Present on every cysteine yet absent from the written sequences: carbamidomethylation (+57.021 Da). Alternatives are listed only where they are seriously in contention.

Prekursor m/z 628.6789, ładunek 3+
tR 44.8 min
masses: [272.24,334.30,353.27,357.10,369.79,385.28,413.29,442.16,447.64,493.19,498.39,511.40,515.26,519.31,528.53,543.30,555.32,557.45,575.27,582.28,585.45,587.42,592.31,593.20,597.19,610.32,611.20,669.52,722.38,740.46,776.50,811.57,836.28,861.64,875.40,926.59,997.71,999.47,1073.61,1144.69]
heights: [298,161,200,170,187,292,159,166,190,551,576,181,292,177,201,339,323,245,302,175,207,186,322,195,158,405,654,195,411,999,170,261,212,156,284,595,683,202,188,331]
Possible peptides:
- EQLAINAFADALEIIPR (prob. 0.99)
Modified residues: none | Formula: C85H138N22O26 | Calculated monoisotopic mass: 1883.0153 Da | Intensity explained: 48% | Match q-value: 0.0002 | Precursor neutral mass: 1883.015 Da | Order not fixed by the main ion series: E1-A4, A11-E13, P16-R17
Matched peaks: y2 at 272.24 | b3-H2O at 353.27 | y3 at 385.28 | b4 at 442.16 | y4 at 498.39 | b10-H2O++ at 528.53 | b5 at 555.32 | b6 at 669.52 | y13++ or b7-H2O at 722.38 | b7 or y6 at 740.46 | y7 at 811.57 | y8 at 926.59 | y9 at 997.71 | b10 at 1073.61 | y10 at 1144.69

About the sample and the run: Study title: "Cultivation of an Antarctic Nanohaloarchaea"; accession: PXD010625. Conditions of this sample: run type: fraction series; organism: Candidatus Nanohaloarchaeum antarcticus with Halorubrum lacusprofundi (enrichment co-culture); material: cells (whole cell protein extract); extract: SDS-PAGE gel slice, in-gel trypsin digest; fraction: gel slice 95-175 kDa. The proteins were cleaved with trypsin. Instrument used: Orbitrap Fusion Lumos. Low-resolution MS/MS; allow 0.5 m/z on fragment masses.